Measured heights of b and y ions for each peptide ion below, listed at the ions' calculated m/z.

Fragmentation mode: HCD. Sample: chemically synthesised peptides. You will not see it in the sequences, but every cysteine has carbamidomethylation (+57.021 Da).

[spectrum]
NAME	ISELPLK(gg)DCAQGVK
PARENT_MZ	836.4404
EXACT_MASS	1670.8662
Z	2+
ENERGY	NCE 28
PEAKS
> 147.113 [3] y1
> 201.123 [6] b2
> 303.203 [7] y3
> 330.166 [34] b3
> 431.261 [2] y4
> 443.250 [10] b4
> 502.298 [3] y5
> 540.303 [3] b5
> 566.793 [3] y9 2+
> 615.319 [97] y10 2+
> 662.329 [8] y6
> 671.861 [26] y11 2+
> 736.382 [2] y12 2+
> 777.356 [17] y7
> 779.898 [10] y13 2+
> 895.525 [3] b7
> 1019.494 [14] y8
> 1132.578 [7] y9
> 1229.631 [100] y10
> 1342.715 [6] y11

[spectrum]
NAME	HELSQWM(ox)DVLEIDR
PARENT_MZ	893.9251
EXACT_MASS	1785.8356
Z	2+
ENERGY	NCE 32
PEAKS
> 175.119 [35] y1
> 267.109 [100] b2
> 290.146 [8] y2
> 380.193 [25] b3
> 403.230 [14] y3
> 467.225 [10] b4
> 532.273 [12] y4
> 595.283 [15] b5
> 645.357 [14] y5
> 744.425 [28] y6
> 781.363 [7] b6
> 859.452 [17] y7
> 928.398 [2] b7
> 1006.487 [8] y8
> 1043.425 [5] b8
> 1142.494 [4] b9
> 1192.567 [14] y9
> 1320.625 [7] y10
> 1384.620 [2] b11
> 1407.657 [15] y11
> 1520.741 [17] y12
> 1649.784 [5] y13

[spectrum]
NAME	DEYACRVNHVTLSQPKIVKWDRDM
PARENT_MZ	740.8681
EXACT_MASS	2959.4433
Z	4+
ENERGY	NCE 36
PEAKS
> 150.058 [6] y1
> 245.077 [79] b2
> 265.085 [2] y2
> 408.140 [18] b3
> 421.186 [49] y3
> 425.697 [10] y6 2+
> 475.232 [4] y7 2+
> 479.177 [4] b4
> 504.714 [2] b8 2+
> 531.774 [4] y8 2+
> 536.213 [18] y4
> 573.243 [100] b9 2+
> 595.821 [5] y9 2+
> 622.777 [31] b10 2+
> 644.348 [56] y10 2+
> 651.684 [5] y16 3+
> 671.339 [3] b17 3+
> 673.301 [28] b11 2+
> 708.377 [9] y11 2+
> 722.293 [81] y5
> 729.843 [12] b12 2+
> 751.893 [21] y12 2+
> 773.359 [17] b13 2+
> 795.309 [9] b6
> 808.435 [20] y13 2+
> 828.098 [8] y20 3+
> 837.389 [17] b14 2+
> 850.388 [64] y6
> 851.777 [16] y21 3+
> 858.959 [71] y14 2+
> 894.377 [12] b7
> 906.132 [14] y22 3+
> 908.493 [14] y15 2+
> 949.456 [72] y7
> 977.022 [3] y16 2+
> 1008.420 [56] b8
> 1062.540 [38] y8
> 1145.479 [13] b9
> 1190.635 [8] y9
> 1270.639 [4] b21 2+
> 1287.688 [34] y10

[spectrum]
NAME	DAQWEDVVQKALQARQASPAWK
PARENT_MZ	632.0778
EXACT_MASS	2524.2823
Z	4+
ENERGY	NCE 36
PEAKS
> 147.113 [57] y1
> 187.071 [100] b2
> 315.130 [41] b3
> 333.192 [41] y2
> 404.229 [4] y3
> 485.612 [6] y13 3+
> 501.209 [4] b4
> 501.282 [24] y4
> 507.778 [6] y9 2+
> 561.321 [22] y15 3+
> 571.807 [10] y10 2+
> 588.314 [6] y5
> 594.344 [20] y16 3+
> 628.349 [20] y11 2+
> 632.687 [41] y17 3+
> 663.867 [45] y12 2+
> 675.701 [57] y18 3+
> 727.915 [39] y13 2+
> 737.727 [67] y19 3+
> 780.413 [4] y20 3+
> 791.944 [39] y14 2+
> 841.478 [31] y15 2+
> 891.013 [8] y16 2+
> 948.526 [22] y17 2+
> 1013.047 [14] y18 2+
> 1014.548 [4] y9

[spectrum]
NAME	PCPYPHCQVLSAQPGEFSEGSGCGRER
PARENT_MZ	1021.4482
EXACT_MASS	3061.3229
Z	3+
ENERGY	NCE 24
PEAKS
> 175.119 [4] y1
> 258.091 [86] b2
> 355.143 [4] b3
> 439.698 [11] y8 2+
> 518.207 [32] b4
> 621.270 [7] y11 2+
> 752.318 [4] b6
> 762.828 [11] y14 2+
> 826.858 [3] y15 2+
> 862.376 [3] y16 2+
> 905.892 [8] y17 2+
> 912.349 [3] b7
> 962.434 [9] y18 2+
> 1007.432 [2] y9
> 1011.969 [3] y19 2+
> 1040.408 [2] b8
> 1075.998 [7] y20 2+
> 1139.476 [3] b9
> 1156.013 [12] y21 2+
> 1224.543 [7] y22 2+
> 1252.560 [2] b10
> 1273.069 [86] y23 2+
> 1354.601 [8] y24 2+
> 1403.127 [100] y25 2+
> 1538.688 [4] b13

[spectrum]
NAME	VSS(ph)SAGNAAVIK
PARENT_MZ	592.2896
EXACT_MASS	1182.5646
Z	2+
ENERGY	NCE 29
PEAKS
> 147.113 [23] y1
> 187.108 [28] b2
> 260.197 [23] y2
> 354.106 [3] b3
> 359.265 [11] y3
> 372.224 [4] y8 2+
> 430.302 [12] y4
> 501.340 [11] y5
> 542.755 [6] y11 2+
> 615.382 [10] y6
> 672.404 [100] y7
> 743.441 [38] y8
> 825.314 [3] b9
> 830.473 [31] y9
> 997.471 [24] y10
> 1084.503 [13] y11

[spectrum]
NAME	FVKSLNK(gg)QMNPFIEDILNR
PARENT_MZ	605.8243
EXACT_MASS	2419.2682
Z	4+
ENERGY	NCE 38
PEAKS
> 175.119 [36] y1
> 247.144 [17] b2
> 258.169 [2] y4 2+
> 289.162 [28] y2
> 345.203 [5] b6 2+
> 375.239 [4] b3
> 402.246 [74] y3
> 435.564 [2] b10 3+
> 462.271 [8] b4
> 466.272 [4] b7 2+
> 515.330 [75] y4
> 530.301 [3] b8 2+
> 558.806 [3] y9 2+
> 575.355 [7] b5
> 595.821 [8] b9 2+
> 630.357 [80] y5
> 652.843 [13] b10 2+
> 689.398 [10] b6
> 701.369 [7] b11 2+
> 759.400 [100] y6
> 774.903 [6] b12 2+
> 872.484 [59] y7
> 931.536 [7] b7
> 1019.552 [5] y8
> 1059.595 [9] b8
> 1190.635 [2] b9
> 1304.678 [5] b10

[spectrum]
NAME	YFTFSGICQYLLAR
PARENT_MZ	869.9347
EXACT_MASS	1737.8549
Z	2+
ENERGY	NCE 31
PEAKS
> 175.119 [15] y1
> 246.156 [16] y2
> 311.139 [44] b2
> 359.240 [17] y3
> 412.187 [29] b3
> 472.324 [10] y4
> 635.388 [11] y5
> 664.345 [4] y11 2+
> 703.309 [3] b6
> 763.446 [16] y6
> 923.477 [88] y7
> 1036.561 [18] y8
> 1093.582 [100] y9
> 1180.614 [91] y10
> 1327.683 [42] y11
> 1428.730 [30] y12

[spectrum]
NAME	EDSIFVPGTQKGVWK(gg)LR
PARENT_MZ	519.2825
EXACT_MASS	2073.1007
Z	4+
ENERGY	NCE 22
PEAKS
> 445.193 [4] b4
> 461.933 [100] y11 3+
> 494.956 [6] y12 3+
> 543.979 [1] y13 3+
> 592.261 [17] b5
> 615.359 [2] y9 2+
> 643.870 [8] y10 2+
> 691.330 [3] b6
> 692.396 [80] y11 2+
> 716.420 [1] y4

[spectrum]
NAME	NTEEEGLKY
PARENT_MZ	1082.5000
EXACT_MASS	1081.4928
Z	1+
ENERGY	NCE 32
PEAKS
> 216.098 [76] b2
> 310.176 [100] y2
> 345.140 [34] b3
> 423.260 [16] y3
> 474.183 [49] b4
> 480.282 [52] y4
> 603.226 [22] b5
> 609.324 [36] y5
> 660.247 [89] b6
> 738.367 [27] y6
> 773.331 [23] b7
> 867.409 [16] y7
> 968.457 [11] y8

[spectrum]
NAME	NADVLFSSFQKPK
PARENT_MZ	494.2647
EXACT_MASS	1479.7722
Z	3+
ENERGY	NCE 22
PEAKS
> 186.087 [20] b2
> 244.166 [4] y2
> 301.114 [4] b3
> 324.197 [2] y5 2+
> 367.713 [3] y6 2+
> 372.261 [2] y3
> 400.183 [3] b4
> 411.229 [10] y7 2+
> 484.764 [31] y8 2+
> 500.319 [3] y4
> 513.267 [3] b5
> 541.306 [33] y9 2+
> 590.840 [23] y10 2+
> 647.388 [3] y5
> 648.353 [100] y11 2+
> 683.872 [34] y12 2+
> 734.420 [3] y6
> 821.452 [7] y7
> 968.520 [5] y8
> 1081.604 [1] y9